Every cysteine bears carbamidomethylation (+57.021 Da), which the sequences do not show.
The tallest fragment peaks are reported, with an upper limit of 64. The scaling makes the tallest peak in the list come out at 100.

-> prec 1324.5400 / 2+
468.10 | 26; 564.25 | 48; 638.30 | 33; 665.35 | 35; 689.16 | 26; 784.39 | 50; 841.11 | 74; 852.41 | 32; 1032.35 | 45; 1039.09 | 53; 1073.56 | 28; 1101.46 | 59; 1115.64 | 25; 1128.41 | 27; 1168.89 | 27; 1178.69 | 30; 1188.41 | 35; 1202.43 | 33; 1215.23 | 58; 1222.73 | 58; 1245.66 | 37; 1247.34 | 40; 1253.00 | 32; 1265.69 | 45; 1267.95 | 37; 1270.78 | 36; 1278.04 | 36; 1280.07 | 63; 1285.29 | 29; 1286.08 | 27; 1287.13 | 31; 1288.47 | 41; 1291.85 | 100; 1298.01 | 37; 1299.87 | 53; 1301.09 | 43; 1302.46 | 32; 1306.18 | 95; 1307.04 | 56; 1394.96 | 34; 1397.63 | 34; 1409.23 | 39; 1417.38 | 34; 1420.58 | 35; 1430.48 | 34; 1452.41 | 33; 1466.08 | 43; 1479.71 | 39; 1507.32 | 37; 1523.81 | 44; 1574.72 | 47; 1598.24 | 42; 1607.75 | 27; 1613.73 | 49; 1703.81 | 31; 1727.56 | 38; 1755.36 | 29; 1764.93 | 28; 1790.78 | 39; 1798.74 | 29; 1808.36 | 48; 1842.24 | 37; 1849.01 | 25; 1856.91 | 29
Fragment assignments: 468.10 [y4]; 1101.46 [y9]; 1574.72 [y13]; 1703.81 [y14 +E]; 852.41 [y14^2+]; 1790.78 [y15 +S]; 1168.89 [b21^2+]; 784.39 [b7-17]
Suggested sequence: GYHANEEGSECVDVNECETGVHR
Assignment confidence: 0.90
Also possible: none in contention
Modifications: only the fixed ones
Monoisotopic mass: 2647.0663 Da
Bond coverage: 6 of 22
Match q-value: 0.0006
Source protein: Fibulin-2 (Fbln2, P37889)
Protein positions: 883-905
Residues whose order the peaks leave open: G1-G8, C11-V14, N15-T19, G20-V21, H22-R23

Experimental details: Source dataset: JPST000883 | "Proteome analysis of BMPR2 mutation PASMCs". Derived from Mus musculus. The sample: material: pulmonary artery smooth muscle cells; treatment: hypoxia. Peptides were produced with trypsin as the protease. MS instrument: Orbitrap Fusion ETD. Expect fragment mass errors of up to 0.5 m/z.